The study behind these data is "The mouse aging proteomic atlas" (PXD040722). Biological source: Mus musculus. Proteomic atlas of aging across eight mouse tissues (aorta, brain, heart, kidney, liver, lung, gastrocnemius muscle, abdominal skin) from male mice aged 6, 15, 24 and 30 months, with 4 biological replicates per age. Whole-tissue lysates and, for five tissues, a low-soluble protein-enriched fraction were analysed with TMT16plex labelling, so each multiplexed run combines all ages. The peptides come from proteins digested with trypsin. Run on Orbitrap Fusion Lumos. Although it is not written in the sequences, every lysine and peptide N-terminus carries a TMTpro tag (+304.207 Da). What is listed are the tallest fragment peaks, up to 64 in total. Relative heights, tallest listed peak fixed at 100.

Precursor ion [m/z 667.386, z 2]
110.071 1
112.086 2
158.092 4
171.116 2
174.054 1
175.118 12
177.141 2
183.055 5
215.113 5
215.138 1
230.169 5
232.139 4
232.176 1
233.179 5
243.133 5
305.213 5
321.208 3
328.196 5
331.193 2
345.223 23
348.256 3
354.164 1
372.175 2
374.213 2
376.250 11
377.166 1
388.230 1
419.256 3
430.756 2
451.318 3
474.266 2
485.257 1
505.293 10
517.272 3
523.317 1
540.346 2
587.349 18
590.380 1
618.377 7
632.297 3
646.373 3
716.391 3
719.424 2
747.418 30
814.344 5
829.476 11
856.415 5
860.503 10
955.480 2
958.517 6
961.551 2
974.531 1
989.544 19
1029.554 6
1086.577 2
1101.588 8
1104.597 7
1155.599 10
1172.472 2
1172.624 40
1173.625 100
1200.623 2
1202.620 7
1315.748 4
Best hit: AELELELGR
Match probability: 99%
Mods: only the fixed ones | Formula: C52[13C]7H101N13[15N]2O19 | Species: Mus musculus | Observed mass: 1332.757 Da | Order not shown by the fragments: none
Explained peaks: {"imm(R-17)": 112.09, "y1-17": 158.09, "y1": 175.12, "y2-17": 215.11, "y2": 232.14, "intact tag": 305.21, "y3-17": 328.20, "y3": 345.22, "a1": 348.26, "int. ELE-18": 354.16, "int. ELE": 372.18, "b1": 376.25, "y4": 474.27, "int. ELEL": 485.26, "b2": 505.29, "y5": 587.35, "a3": 590.38, "b3": 618.38, "y6": 716.39, "a4": 719.42, "b4": 747.42, "y7": 829.48, "b5": 860.50, "y8": 958.52, "a6": 961.55, "b6": 989.54}